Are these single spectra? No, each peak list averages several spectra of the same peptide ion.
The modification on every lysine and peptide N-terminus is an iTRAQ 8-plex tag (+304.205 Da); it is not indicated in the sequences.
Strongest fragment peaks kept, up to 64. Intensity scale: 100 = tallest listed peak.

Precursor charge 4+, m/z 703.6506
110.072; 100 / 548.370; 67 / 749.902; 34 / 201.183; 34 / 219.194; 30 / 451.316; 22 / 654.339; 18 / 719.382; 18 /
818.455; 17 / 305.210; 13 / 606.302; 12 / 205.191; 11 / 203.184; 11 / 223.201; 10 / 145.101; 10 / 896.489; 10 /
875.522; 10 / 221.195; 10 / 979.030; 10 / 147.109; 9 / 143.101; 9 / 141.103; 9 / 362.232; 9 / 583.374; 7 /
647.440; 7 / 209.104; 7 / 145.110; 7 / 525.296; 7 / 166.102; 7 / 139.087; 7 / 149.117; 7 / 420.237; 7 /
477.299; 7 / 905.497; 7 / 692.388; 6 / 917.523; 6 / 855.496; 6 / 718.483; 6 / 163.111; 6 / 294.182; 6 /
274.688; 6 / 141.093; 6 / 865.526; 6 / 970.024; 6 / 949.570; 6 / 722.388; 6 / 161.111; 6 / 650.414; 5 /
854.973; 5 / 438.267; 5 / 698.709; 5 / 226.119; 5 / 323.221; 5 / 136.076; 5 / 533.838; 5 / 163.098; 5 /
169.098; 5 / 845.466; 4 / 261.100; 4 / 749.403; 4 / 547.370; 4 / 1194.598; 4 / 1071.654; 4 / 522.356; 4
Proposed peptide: GYEPAEKDPITFHAVPK
Certainty: 99%
Formula: C109[13C]21H203N30[15N]3O35
Cleavages seen: 12 of 16
Protein match: 1-deoxy-D-xylulose-5-phosphate synthase (dxs, P77488)
Organism: Escherichia coli
Marked peaks:
110.072; 100 <H immonium> / 548.370; 67 <y2> / 749.902; 34 <b8++> / 201.183; 34 <?> / 219.194; 30 <?> / 451.316; 22 <y1> / 654.339; 18 <b3> / 719.382; 18 <?> /
818.455; 17 <?> / 305.210; 13 <intact tag> / 606.302; 12 <?> / 205.191; 11 <?> / 203.184; 11 <?> / 223.201; 10 <?> / 145.101; 10 <?> / 896.489; 10 <b11-H2O++> /
875.522; 10 <?> / 221.195; 10 <?> / 979.030; 10 <b12++> / 147.109; 9 <?> / 143.101; 9 <?> / 141.103; 9 <int(PA-CO)> / 362.232; 9 <b1> / 583.374; 7 <?> /
647.440; 7 <y3> / 209.104; 7 <int(HA)> / 145.110; 7 <?> / 525.296; 7 <b2> / 166.102; 7 <?> / 139.087; 7 <?> / 149.117; 7 <?> / 420.237; 7 <?> /
477.299; 7 <?> / 905.497; 7 <b11++> / 692.388; 6 <b7++> / 917.523; 6 <?> / 855.496; 6 <?> / 718.483; 6 <y4> / 163.111; 6 <?> / 294.182; 6 <?> /
274.688; 6 <y2++> / 141.093; 6 <?> / 865.526; 6 <?> / 970.024; 6 <b12-H2O++> / 949.570; 6 <?> / 722.388; 6 <b14+++> / 161.111; 6 <?> / 650.414; 5 <?> /
854.973; 5 <b10++> / 438.267; 5 <?> / 698.709; 5 <b13+++> / 226.119; 5 <?> / 323.221; 5 <?> / 136.076; 5 <Y immonium> / 533.838; 5 <?> / 163.098; 5 <?> /
169.098; 5 <int(PA)> / 845.466; 4 <int(PAEKD)> / 261.100; 4 <?> / 749.403; 4 <?> / 547.370; 4 <?> / 1194.598; 4 <?> / 1071.654; 4 <?> / 522.356; 4 <?>

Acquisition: The specimen is from Escherichia coli. Ions fragmented via HCD.